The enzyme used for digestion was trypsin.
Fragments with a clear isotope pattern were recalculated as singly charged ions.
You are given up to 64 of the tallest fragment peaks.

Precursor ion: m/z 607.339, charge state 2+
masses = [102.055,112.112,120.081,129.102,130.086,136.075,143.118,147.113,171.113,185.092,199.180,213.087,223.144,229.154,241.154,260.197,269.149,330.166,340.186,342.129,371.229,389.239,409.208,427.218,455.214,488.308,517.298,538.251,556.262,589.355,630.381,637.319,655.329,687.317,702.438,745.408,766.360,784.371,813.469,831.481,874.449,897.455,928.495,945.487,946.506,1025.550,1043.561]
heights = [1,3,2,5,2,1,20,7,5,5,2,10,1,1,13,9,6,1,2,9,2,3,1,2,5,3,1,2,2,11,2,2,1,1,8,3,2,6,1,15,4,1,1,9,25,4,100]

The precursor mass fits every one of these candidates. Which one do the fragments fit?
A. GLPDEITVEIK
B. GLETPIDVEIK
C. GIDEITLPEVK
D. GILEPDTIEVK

Option A. Matching b and y ions: 10 for A, 7 for B, 3 for C and 5 for D.

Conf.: 99%
Matched peaks:
- 102.06: immonium E
- 129.10: y1-H2O
- 130.09: y1-NH3
- 143.12: a2
- 147.11: y1
- 171.11: b2
- 185.09: int. PD-CO
- 213.09: int. PD
- 260.20: y2
- 330.17: int. TVE
- 342.13: int. PDE
- 371.23: y3-H2O
- 389.24: y3
- 455.21: int. LPDE
- 488.31: y4
- 556.26: int. PDEIT
- 589.36: y5
- 655.33: int. PDEITV
- 702.44: y6
- 813.47: y7-H2O
- 831.48: y7
- 928.50: y8-H2O
- 946.51: y8
- 1025.55: y9-H2O
- 1043.56: y9